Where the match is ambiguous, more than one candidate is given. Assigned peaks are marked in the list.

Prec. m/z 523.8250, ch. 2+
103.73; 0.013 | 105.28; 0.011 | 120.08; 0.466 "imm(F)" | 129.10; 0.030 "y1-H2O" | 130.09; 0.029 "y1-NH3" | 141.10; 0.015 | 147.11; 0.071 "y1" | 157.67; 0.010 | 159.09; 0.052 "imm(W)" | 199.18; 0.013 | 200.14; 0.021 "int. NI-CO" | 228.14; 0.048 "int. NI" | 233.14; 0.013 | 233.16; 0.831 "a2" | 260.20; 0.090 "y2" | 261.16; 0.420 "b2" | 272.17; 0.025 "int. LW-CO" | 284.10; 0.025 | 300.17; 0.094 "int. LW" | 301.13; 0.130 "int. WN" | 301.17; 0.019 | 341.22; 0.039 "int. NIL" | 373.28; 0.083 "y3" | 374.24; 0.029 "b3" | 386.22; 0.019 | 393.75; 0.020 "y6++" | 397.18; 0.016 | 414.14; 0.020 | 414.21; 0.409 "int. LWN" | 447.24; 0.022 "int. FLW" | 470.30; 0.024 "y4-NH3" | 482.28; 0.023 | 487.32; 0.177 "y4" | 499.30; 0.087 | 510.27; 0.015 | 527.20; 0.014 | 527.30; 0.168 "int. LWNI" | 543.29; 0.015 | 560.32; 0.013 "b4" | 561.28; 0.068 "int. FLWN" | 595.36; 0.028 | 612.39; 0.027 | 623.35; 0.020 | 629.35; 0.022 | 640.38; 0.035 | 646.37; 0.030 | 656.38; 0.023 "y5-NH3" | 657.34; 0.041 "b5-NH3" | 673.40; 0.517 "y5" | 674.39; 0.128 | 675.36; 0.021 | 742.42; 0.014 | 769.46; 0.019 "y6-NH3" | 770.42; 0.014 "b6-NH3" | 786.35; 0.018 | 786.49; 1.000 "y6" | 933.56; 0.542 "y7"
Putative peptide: IFLWNILK
Confidence in the match: 99%
Calculated monoisotopic mass: 1045.6324 Da; Matched intensity: 89%; Bonds covered: 7 of 7; Taxon: Cellulophaga lytica

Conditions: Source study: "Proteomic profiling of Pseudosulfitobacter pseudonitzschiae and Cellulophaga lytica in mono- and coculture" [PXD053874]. Species in the dataset: Cellulophaga lytica and Pseudosulfitobacter pseudonitzschiae. The study examines how coculture on agar affects the proteomes of the marine bacteria Pseudosulfitobacter pseudonitzschiae SW and Cellulophaga lytica PlyA2, which interact through microbial hitchhiking. Monocultures of each strain and cocultures were grown on rich marine agar, with four biological replicate plates per condition, and analysed by label-free shotgun proteomics. Sample conditions: material: cells from agar colonies; medium: RMAR agar (1.2% agar). The digestion used trypsin. Fragment spectra were generated by HCD and measured on Orbitrap Exploris 480.